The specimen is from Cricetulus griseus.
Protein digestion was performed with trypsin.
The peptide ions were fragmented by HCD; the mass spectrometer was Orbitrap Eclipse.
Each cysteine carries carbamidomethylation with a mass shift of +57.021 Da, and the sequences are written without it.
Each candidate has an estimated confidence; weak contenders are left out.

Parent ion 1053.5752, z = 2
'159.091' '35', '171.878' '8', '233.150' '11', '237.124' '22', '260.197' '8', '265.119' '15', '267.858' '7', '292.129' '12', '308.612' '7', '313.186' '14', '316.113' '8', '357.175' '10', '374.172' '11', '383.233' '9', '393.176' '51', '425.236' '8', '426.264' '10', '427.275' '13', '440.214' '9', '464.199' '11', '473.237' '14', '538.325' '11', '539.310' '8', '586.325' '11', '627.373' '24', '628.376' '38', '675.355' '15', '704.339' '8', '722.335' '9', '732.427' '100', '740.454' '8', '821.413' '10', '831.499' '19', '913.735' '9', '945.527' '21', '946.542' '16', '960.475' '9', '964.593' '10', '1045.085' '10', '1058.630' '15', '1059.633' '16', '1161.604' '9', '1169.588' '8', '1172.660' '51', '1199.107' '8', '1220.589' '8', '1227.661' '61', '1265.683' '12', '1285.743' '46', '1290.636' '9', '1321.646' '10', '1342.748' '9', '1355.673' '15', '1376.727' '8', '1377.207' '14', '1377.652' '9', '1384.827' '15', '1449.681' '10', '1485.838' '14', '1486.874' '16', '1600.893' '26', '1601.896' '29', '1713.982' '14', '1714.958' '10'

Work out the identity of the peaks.
260.20 -> y2 +IK; 732.43 -> y6; 831.50 -> y7 +V; 945.53 -> y8 +N; 1058.63 -> y9 +L; 1172.66 -> y10 +N; 1285.74 -> y11 +I; 1384.83 -> y12 +V; 1485.84 -> y13 +T; 1600.89 -> y14 +D; 1713.98 -> y15 +I; 265.12 -> b2 +TY; 393.18 -> b3 +Q; 722.34 -> b6 +IDT; 821.41 -> b7 +V; 1161.60 -> b10 +INL; 704.34 -> b6-H2O; 237.12 -> a2; 292.13 -> internal YQ; 357.18 -> internal QID; 374.17 -> internal PFE; 473.24 -> internal VPFE; 586.33 -> internal PFEVI; 1059.63 -> y9 isotope; 1601.90 -> y14 isotope

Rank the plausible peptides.
TYQIDTVINLNVPFEVIK - high

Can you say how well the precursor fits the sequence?
By calculation the m/z is 1053.5777, which means an error of -2.4 ppm.